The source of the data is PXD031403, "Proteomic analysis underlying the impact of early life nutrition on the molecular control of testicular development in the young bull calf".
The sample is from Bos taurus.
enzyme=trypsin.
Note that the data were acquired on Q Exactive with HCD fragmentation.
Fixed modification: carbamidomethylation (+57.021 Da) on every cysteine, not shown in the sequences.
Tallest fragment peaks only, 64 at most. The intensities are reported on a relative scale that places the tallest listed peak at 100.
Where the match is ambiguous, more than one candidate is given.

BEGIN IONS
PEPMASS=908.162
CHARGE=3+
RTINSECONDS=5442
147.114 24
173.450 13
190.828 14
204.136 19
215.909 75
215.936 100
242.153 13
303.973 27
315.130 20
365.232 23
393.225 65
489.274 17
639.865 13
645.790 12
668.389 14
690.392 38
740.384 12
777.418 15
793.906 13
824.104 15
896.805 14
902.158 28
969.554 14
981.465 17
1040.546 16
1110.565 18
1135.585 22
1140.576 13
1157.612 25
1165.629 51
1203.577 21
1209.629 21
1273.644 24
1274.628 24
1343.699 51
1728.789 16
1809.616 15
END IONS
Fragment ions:
147.114: y1 +K
204.136: y2 +G
489.274: y4 +WV
1343.699: y13
1165.629: y23^2
393.225: b4
639.865: b13^2
690.392: b14^2 +T
365.232: a4
902.158: precursor-H2O^3
Best hit: AAIHPPALAVLSHTPDGATQTIAWVGK
ID confidence: low, 60%
Next best: something unlisted [low, 40%]
Precursor neutral mass: 2721.464 Da